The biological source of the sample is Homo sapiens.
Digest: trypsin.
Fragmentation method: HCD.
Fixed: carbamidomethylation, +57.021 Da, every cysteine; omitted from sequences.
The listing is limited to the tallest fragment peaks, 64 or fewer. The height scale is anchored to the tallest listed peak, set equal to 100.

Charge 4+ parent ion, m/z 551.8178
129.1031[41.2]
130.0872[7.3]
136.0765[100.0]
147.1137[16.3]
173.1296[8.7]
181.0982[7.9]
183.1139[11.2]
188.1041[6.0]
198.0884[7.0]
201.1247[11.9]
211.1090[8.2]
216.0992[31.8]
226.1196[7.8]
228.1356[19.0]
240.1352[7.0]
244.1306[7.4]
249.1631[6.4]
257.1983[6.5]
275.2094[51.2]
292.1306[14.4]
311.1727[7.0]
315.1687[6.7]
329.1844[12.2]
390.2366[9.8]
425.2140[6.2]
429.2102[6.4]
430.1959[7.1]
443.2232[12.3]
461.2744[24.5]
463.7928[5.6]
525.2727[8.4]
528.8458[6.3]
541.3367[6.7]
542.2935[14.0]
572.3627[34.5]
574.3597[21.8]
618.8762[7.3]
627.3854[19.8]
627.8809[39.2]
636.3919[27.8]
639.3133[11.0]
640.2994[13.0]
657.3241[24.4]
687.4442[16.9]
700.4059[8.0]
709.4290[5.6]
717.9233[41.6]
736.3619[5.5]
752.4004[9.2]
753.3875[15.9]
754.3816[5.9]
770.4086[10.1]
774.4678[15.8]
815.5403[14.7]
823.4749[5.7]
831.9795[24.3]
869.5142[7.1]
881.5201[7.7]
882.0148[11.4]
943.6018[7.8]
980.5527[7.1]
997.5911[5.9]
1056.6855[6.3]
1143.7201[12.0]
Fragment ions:
* 147.1137 = y1
* 275.2094 = y2
* 390.2366 = y3
* 461.2744 = y4
* 574.3597 = y5
* 687.4442 = y6
* 815.5403 = y7
* 943.6018 = y8
* 1056.6855 = y9
* 528.8458 = y9^2+
* 1143.7201 = y10
* 572.3627 = y10^2+
* 636.3919 = y11^2+
* 717.9233 = y12^2+
* 774.4678 = y13^2+
* 831.9795 = y14^2+
* 881.5201 = y15^2+
* 228.1356 = b2
* 329.1844 = b3
* 443.2232 = b4
* 542.2935 = b5
* 657.3241 = b6
* 770.4086 = b7
* 129.1031 = y1-18
* 130.0872 = y1-17
* 257.1983 = y2-18
* 463.7928 = y8-17^2+
* 627.3854 = y11-18^2+
* 627.8809 = y11-17^2+
* 980.5527 = y17-17^2+
* 211.1090 = b2-17
* 311.1727 = b3-18
* 425.2140 = b4-18
* 525.2727 = b5-17
* 639.3133 = b6-18
* 640.2994 = b6-17
* 752.4004 = b7-18
* 753.3875 = b7-17
* 173.1296 = internal SL-28
* 183.1139 = internal SL-18
* 188.1041 = internal NT-28
* 198.0884 = internal NT-18
* 201.1247 = internal SL
* 216.0992 = internal NT
* 244.1306 = internal DK
* 292.1306 = internal YQ
* 315.1687 = internal TNV
* 429.2102 = internal NTNV
* 430.1959 = internal TNVD
* 136.0765 = Y immonium
* 882.0148 = y15^2+ iso1
Top candidate: LNTNVDLYQSLQKLLADKK
Confidence: 99%
Formula: C98H166N26O31 | Theoretical neutral mass: 2203.2212 Da | Precursor error: +9.5 ppm | Matched intensity: 91% | Protein: Mitochondrial intermediate peptidase (MIPEP, Q99797) | Position in protein: 152-170 | Organism: Homo sapiens | Residues whose order the peaks leave open: L1-N2